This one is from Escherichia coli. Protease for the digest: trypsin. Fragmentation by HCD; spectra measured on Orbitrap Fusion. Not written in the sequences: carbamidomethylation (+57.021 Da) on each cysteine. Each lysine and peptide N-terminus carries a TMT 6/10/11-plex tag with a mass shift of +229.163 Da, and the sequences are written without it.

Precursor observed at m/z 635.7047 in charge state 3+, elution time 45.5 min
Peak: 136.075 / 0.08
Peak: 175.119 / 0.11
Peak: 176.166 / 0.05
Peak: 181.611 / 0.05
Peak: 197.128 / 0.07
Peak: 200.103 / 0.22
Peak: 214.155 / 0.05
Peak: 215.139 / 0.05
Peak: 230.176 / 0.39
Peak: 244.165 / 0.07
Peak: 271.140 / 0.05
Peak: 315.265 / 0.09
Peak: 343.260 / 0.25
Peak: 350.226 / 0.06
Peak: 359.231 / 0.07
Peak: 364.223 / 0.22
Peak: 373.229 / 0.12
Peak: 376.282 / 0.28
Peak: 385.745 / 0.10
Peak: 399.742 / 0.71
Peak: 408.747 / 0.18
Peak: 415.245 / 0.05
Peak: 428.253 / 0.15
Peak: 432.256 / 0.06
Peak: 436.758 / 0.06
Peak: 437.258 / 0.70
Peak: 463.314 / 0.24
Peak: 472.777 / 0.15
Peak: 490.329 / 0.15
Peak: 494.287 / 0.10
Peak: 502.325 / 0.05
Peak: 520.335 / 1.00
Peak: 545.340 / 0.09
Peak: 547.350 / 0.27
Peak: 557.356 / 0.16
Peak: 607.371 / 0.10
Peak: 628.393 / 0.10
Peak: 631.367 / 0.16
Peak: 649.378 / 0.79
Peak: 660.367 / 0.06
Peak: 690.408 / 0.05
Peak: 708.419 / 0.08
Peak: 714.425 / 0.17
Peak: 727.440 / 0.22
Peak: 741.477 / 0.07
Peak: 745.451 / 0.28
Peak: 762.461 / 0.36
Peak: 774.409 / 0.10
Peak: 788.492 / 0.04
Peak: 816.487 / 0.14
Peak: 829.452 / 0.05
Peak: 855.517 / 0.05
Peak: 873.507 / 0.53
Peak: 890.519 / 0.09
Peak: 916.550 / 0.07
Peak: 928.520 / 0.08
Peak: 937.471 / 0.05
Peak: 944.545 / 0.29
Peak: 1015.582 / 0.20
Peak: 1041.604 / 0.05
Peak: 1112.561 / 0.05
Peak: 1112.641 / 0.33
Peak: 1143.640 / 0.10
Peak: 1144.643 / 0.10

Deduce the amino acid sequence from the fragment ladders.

The 3+ precursor at m/z 635.7047 corresponds to a neutral mass of 1904.092 Da.

y ladder, starting at 19.018 for water plus a proton, read from the C-terminus:
y1 376.282: +357.264 = K(+229.16)
y2 463.314: +87.032 = S
y3 520.335: +57.021 = G
y4 649.378: +129.043 = E
y5 762.461: +113.083 = L/I
y6 890.519: +128.058 = Q
Spacing between the final y ion and MH+: 1014.58 = a stretch that the mass alone does not identify

The b series goes from the N-terminus, and its starting value is a proton (1.007):
b1 343.260: +342.253 = L/I with the terminal +229.16
b2 490.329: +147.069 = F
b3 547.350: +57.021 = G
b5 745.451: +198.101 = a gap that may be P + T (this step gives no order)
b6 816.487: +71.036 = A
b7 873.507: +57.020 = G
b8 944.545: +71.038 = A
b9 1015.582: +71.037 = A
b10 1143.640: +128.058 = Q

Reading, N- to C-terminus: LFG[198.101 Da]AGAAQLEGSK (unresolved stretches are given as masses). L is written for L/I.

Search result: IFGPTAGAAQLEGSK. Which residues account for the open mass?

The gap of 198.101 is PT, calculated 198.100.
Peptide mass: 1904.077 Da (calculated).

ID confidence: 0.99
Interpreted peaks:
internal-AQ 200.103
internal-AAQ 271.140
a1 315.265
b1 343.260
y1 376.282
y6-H2O^2+ 436.758
y6-NH3^2+ 437.258
y2 463.314
y7-NH3^2+ 472.777
b2 490.329
y3-H2O 502.325
y3 520.335
b3 547.350
y4-H2O 631.367
y4 649.378
b5-H2O 727.440
b5 745.451
y5 762.461
a6 788.492
b6 816.487
b7 873.507
y6 890.519
a8 916.550
b8 944.545
b9 1015.582
b10 1143.640
b10 isotope 1144.643